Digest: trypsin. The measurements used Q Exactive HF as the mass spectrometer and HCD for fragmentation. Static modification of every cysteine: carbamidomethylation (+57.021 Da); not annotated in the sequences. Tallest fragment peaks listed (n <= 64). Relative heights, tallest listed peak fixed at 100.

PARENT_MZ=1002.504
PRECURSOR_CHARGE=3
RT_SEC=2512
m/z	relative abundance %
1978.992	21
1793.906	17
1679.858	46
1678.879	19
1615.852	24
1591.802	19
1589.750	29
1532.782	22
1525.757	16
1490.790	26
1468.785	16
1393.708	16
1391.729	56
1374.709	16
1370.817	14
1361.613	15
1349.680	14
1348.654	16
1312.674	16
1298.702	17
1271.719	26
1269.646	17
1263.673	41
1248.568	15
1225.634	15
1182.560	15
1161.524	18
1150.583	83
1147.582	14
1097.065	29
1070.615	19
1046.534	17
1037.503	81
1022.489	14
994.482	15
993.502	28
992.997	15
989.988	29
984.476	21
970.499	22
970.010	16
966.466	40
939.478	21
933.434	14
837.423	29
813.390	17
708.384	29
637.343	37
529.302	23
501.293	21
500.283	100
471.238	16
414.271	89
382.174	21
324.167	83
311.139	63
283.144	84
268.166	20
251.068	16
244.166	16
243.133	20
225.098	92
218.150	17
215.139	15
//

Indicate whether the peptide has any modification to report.
None to report.

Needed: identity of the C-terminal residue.
R (arginine).

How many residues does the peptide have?
Peptide length = 28 residues.

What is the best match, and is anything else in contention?
YFASSGTVTINADSTVQILAEEAHPIDR [99%]

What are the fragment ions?
500.28 is y4; 637.34 is y5; 708.38 is y6; 837.42 is y7; 966.47 is y8; 1037.50 is y9; 1150.58 is y10; 1263.67 is y11; 1391.73 is y12; 1490.79 is y13; 1678.88 is y15; 1793.91 is y16; 1978.99 is y18; 989.99 is y18²⁺; 1046.53 is y19²⁺; 1097.07 is y20²⁺; 1225.63 is y23²⁺; 1312.67 is y25²⁺; 311.14 is b2; 382.17 is b3; 1374.71 is y12-NH3; 1349.68 is b26-H2O²⁺; 283.14 is a2; 215.14 is TI internal

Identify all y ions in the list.
y4, y5, y6, y7, y8, y9, y10, y11, y12, y13, y15, y16, y18, y19, y20, y23 and y25.

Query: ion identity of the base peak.
The m/z 500.283 peak is y4, meaning the last 4 residues (PIDR), charge 1+.

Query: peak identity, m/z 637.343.
Peak at m/z 637.343, assigned y5: the last 5 residues (HPIDR), charge 1+.